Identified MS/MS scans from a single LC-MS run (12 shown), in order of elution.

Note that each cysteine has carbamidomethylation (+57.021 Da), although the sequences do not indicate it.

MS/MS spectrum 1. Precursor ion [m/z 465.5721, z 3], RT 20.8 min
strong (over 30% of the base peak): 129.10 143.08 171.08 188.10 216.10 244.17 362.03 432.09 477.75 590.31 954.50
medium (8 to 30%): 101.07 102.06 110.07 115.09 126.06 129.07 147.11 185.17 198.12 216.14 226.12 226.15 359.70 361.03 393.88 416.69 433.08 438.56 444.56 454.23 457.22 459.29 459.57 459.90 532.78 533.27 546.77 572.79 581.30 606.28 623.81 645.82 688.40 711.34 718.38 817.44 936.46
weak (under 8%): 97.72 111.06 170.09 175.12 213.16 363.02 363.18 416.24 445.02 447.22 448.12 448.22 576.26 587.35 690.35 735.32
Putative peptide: NTPQHETQSKPK (confident)
Fragment annotation: immonium Q at 101.07 | immonium E at 102.06 | immonium H at 110.07 | y1-H2O at 129.10 | y1 at 147.11 | a2 at 188.10 | internal-PQ-CO at 198.12 | b2 at 216.10 | internal-SK at 216.14 | internal-PQ at 226.12 | y2-H2O at 226.15 | y2 at 244.17 | internal-PQH at 363.18 | y10³⁺ at 393.88 | y4 at 459.29 | prec-H2O³⁺ at 459.57 | prec-NH3³⁺ at 459.90 | y8²⁺ at 477.75 | y9-H2O²⁺ at 532.78 | y9-NH3²⁺ at 533.27 | y10-H2O²⁺ at 581.30 | y5 at 587.35 | y10²⁺ at 590.31 | y6 at 688.40 | y7 at 817.44 | y8 at 954.50

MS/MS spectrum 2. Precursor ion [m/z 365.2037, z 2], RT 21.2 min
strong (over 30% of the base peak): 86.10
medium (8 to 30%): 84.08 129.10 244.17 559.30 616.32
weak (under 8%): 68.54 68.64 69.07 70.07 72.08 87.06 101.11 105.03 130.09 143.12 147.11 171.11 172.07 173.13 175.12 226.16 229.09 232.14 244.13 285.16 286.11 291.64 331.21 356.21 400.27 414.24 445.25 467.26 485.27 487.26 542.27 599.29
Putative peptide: IGNNVGR (confident)
Fragment annotation: immonium V at 72.08 | immonium L/I at 86.10 | immonium N at 87.06 | a2 at 143.12 | b2 at 171.11 | internal-GN at 172.07 | y1 at 175.12 | internal-NN at 229.09 | y2 at 232.14 | b3 at 285.16 | internal-GNN at 286.11 | y3 at 331.21 | y4 at 445.25 | y5-NH3 at 542.27 | y5 at 559.30 | y6-NH3 at 599.29 | y6 at 616.32

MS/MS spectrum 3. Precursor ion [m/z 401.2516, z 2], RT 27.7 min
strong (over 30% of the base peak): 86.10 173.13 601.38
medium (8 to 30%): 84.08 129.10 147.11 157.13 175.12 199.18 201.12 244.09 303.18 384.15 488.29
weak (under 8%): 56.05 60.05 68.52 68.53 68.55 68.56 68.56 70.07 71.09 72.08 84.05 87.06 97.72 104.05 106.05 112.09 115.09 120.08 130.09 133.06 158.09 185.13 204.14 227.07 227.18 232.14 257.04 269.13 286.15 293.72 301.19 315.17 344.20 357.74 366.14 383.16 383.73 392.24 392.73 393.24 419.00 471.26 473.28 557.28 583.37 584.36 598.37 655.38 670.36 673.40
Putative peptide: SIIRQGK (confident)
Fragment annotation: a1 at 60.05 | immonium Q-NH3 at 84.05 | immonium K-NH3 at 84.08 | immonium L/I at 86.10 | immonium R-NH3 at 112.09 | y1-H2O at 129.10 | y1-NH3 at 130.09 | y1 at 147.11 | a2 at 173.13 | internal-II-CO at 199.18 | b2 at 201.12 | y2 at 204.14 | internal-II at 227.18 | y5²⁺ at 301.19 | y3-NH3 at 315.17 | y6²⁺ at 357.74 | prec-H2O²⁺ at 392.24 | prec-NH3²⁺ at 392.73 | y4-NH3 at 471.26 | y4 at 488.29 | y5-NH3 at 584.36 | b5 at 598.37 | y5 at 601.38 | b6 at 655.38

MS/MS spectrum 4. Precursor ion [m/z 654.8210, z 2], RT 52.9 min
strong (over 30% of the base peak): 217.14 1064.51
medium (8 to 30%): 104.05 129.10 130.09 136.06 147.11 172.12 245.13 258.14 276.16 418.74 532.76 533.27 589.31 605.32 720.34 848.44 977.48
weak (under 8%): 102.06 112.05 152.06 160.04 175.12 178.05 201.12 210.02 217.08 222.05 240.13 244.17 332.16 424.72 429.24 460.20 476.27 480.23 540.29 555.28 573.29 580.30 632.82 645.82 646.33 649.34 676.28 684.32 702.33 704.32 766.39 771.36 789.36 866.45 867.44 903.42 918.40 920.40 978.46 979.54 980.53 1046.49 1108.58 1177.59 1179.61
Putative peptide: MISEKDESIEK (confident)
Fragment annotation: immonium E at 102.06 | immonium M at 104.05 | y1-H2O at 129.10 | y1-NH3 at 130.09 | y1 at 147.11 | internal-IS at 201.12 | internal-SE at 217.08 | a2 at 217.14 | b2 at 245.13 | y2-H2O at 258.14 | y2 at 276.16 | b3 at 332.16 | y7²⁺ at 424.72 | internal-SEKD at 460.20 | y4 at 476.27 | y8-H2O²⁺ at 480.23 | y9²⁺ at 532.76 | y10-H2O²⁺ at 580.30 | b5 at 589.31 | y5 at 605.32 | prec-H2O²⁺ at 645.82 | y6-H2O at 702.33 | b6 at 704.32 | y6 at 720.34 | y7 at 848.44 | b8 at 920.40 | y8 at 977.48 | y9-H2O at 1046.49 | y9 at 1064.51 | y10 at 1177.59

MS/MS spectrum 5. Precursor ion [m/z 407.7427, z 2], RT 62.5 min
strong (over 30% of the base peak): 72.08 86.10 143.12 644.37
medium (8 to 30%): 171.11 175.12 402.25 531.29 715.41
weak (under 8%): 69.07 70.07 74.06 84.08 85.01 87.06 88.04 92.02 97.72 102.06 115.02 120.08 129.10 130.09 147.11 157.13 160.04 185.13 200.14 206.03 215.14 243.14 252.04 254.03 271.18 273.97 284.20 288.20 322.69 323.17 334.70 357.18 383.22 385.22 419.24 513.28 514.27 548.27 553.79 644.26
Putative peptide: VAIENLR (confident)
Fragment annotation: immonium V at 72.08 | immonium L/I at 86.10 | immonium N at 87.06 | immonium E at 102.06 | a2 at 143.12 | internal-AI-CO at 157.13 | b2 at 171.11 | y1 at 175.12 | internal-AI at 185.13 | internal-IE-CO at 215.14 | internal-IE at 243.14 | y2-NH3 at 271.18 | b3 at 284.20 | y2 at 288.20 | y5²⁺ at 322.69 | internal-IEN at 357.18 | y3-NH3 at 385.22 | y3 at 402.25 | y4-H2O at 513.28 | y4-NH3 at 514.27 | y4 at 531.29 | y5 at 644.37 | y6 at 715.41

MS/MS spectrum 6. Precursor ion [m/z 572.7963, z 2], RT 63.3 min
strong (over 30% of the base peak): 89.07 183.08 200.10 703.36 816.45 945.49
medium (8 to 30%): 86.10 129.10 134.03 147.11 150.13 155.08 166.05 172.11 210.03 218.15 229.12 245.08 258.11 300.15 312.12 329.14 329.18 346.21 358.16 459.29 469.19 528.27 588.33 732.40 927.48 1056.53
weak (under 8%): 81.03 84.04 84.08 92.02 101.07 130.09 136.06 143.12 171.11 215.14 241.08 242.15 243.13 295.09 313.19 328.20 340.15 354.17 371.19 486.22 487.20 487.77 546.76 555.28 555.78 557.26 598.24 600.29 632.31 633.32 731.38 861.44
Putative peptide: AQELDELQAK (confident)
Fragment annotation: immonium E-H2O at 84.04 | immonium K-NH3 at 84.08 | immonium L/I at 86.10 | immonium Q at 101.07 | y1-H2O at 129.10 | y1-NH3 at 130.09 | y1 at 147.11 | a2 at 172.11 | b2-NH3 at 183.08 | b2 at 200.10 | internal-EL-CO at 215.14 | y2 at 218.15 | internal-LD at 229.12 | internal-LQ at 242.15 | internal-EL at 243.13 | internal-DE at 245.08 | internal-QE at 258.11 | b3-NH3 at 312.12 | internal-LQA at 313.19 | y3-H2O at 328.20 | b3 at 329.14 | y3-NH3 at 329.18 | internal-ELD-H2O at 340.15 | y3 at 346.21 | internal-ELD at 358.16 | internal-QEL at 371.19 | y4 at 459.29 | internal-QELD at 486.22 | internal-ELDE at 487.20 | y9-H2O²⁺ at 528.27 | b5 at 557.26 | y5 at 588.33 | y6 at 703.36 | y7 at 816.45 | y8-H2O at 927.48 | y8 at 945.49 | y9-NH3 at 1056.53

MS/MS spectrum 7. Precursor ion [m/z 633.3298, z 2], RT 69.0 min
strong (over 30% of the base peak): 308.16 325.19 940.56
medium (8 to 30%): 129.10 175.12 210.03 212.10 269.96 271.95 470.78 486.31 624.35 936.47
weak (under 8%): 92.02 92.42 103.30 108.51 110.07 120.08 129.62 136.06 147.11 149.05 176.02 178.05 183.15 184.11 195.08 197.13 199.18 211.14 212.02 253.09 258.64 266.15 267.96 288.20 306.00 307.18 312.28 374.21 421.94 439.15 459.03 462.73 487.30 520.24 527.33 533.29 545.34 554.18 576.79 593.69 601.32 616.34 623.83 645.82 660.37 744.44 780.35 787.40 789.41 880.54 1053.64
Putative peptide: ILDHADDPTLR (fairly confident)
Fragment annotation: immonium H at 110.07 | y1 at 175.12 | a2 at 199.18 | y2 at 288.20 | y8²⁺ at 462.73 | y4 at 486.31 | y9²⁺ at 520.24 | y10²⁺ at 576.79 | b7 at 780.35 | y7 at 787.40
Probably mixed in: NPIPVKEAIQR (2+), giving b2 at 212.10 | b3 at 325.19 | y4 at 487.30 | y5 at 616.34 | y6 at 744.44 | y8 at 940.56 | y9 at 1053.64

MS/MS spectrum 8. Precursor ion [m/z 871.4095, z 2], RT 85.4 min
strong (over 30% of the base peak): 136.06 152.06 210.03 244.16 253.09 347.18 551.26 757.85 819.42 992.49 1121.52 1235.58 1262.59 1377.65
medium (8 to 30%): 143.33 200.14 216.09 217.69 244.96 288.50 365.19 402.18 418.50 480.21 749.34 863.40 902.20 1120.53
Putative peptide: NIHDAAGEDFNINSPK (fairly confident)
Fragment annotation: a2 at 200.14 | y2 at 244.16 | internal-HD at 253.09 | b3-H2O at 347.18 | b3 at 365.19 | b4 at 480.21 | b5 at 551.26 | y14-NH3²⁺ at 749.34 | y14²⁺ at 757.85 | y7 at 819.42 | y10 at 1120.53 | y10+i at 1121.52 | y12 at 1262.59 | y13 at 1377.65

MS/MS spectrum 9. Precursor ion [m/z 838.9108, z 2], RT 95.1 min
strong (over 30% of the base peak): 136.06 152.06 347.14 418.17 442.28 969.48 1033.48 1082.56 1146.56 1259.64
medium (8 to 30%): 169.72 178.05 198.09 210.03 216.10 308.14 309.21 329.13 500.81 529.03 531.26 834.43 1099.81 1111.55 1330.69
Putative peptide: NTMAIISDM[+15.9949]NQPLGR (fairly confident)
Fragment annotation: b2-H2O at 198.09 | b2 at 216.10 | b3-H2O at 329.13 | b3 at 347.14 | b4 at 418.17 | y4 at 442.28 | b5 at 531.26 | y9-CH4SO at 969.48 | y9 at 1033.48 | y10-CH4SO at 1082.56 | y10 at 1146.56 | y11 at 1259.64 | y12 at 1330.69

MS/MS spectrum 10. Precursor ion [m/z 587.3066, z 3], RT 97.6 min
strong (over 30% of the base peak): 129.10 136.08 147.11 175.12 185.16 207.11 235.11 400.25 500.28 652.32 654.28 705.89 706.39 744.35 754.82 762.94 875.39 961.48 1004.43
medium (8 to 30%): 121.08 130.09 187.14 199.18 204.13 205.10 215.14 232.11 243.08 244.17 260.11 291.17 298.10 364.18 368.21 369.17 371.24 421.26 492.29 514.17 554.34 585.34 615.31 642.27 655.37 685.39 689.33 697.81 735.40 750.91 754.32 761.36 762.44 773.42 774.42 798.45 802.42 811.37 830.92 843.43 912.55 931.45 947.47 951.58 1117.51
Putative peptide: VCMDQTIVKVPDQVK (fairly confident)
Fragment annotation: y1-H2O at 129.10 | y1-NH3 at 130.09 | y1 at 147.11 | a2 at 232.11 | b2 at 260.11 | y6 at 685.39 | y13²⁺ at 750.91 | y14²⁺ at 830.92 | y8 at 912.55
Probably mixed in: HCSEKIEMEDEPVR (3+), giving y1 at 175.12 | b2 at 298.10 | y3 at 371.24 | y4 at 500.28 | b4 at 514.17 | y5 at 615.31 | b5 at 642.27 | y6 at 744.35 | y7 at 875.39

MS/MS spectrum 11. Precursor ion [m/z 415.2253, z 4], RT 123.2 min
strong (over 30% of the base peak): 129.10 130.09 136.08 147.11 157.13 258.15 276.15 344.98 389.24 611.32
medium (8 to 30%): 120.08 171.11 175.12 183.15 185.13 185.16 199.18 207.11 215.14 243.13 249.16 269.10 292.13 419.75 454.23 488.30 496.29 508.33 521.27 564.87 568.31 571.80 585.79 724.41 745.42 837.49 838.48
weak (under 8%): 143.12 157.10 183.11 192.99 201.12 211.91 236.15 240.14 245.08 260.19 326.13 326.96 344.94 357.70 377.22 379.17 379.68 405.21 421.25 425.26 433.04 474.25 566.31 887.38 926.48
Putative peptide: AIVHKDVYDEVLEK (fairly confident)
Fragment annotation: y1-H2O at 129.10 | y1-NH3 at 130.09 | immonium Y at 136.08 | y1 at 147.11 | a2 at 157.13 | b2 at 185.13 | y2-H2O at 258.15 | y2 at 276.15 | y3 at 389.24 | y4 at 488.30 | b9²⁺ at 521.27 | b10²⁺ at 585.79

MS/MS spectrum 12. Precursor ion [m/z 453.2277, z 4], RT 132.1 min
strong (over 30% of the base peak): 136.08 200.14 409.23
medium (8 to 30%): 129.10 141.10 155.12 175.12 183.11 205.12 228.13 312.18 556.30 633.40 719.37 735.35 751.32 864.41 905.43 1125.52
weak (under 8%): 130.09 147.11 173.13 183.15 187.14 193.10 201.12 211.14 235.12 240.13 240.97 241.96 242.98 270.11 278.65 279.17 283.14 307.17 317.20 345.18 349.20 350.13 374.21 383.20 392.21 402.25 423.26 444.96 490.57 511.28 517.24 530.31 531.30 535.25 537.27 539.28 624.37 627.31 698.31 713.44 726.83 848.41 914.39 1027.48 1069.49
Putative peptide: NIISEKGYGEYFPHR (confident)
Fragment annotation: immonium Y at 136.08 | internal-IS-CO at 173.13 | y1 at 175.12 | internal-IS-H2O at 183.11 | a2 at 200.14 | internal-IS at 201.12 | y3²⁺ at 205.12 | b2 at 228.13 | internal-PH at 235.12 | y4²⁺ at 278.65 | y2 at 312.18 | internal-SEK at 345.18 | internal-YGE at 350.13 | y3-NH3 at 392.21 | y3 at 409.23 | y12³⁺ at 490.57 | b10-H2O²⁺ at 537.27 | b5-H2O at 539.28 | y4 at 556.30 | y10²⁺ at 627.31 | y5 at 719.37 | y12-NH3²⁺ at 726.83 | y12²⁺ at 735.35 | y6 at 848.41 | y7 at 905.43 | y9 at 1125.52

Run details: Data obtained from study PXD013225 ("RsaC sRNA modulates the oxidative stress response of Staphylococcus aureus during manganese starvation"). Species sampled: Staphylococcus aureus. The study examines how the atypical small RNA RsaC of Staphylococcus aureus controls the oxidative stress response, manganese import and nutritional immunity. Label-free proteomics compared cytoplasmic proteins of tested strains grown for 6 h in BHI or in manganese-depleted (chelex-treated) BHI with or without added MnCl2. Recorded for this sample: material: cytoplasmic proteins; method: label-free nanoLC-MS/MS. Peptides were produced with trypsin as the protease.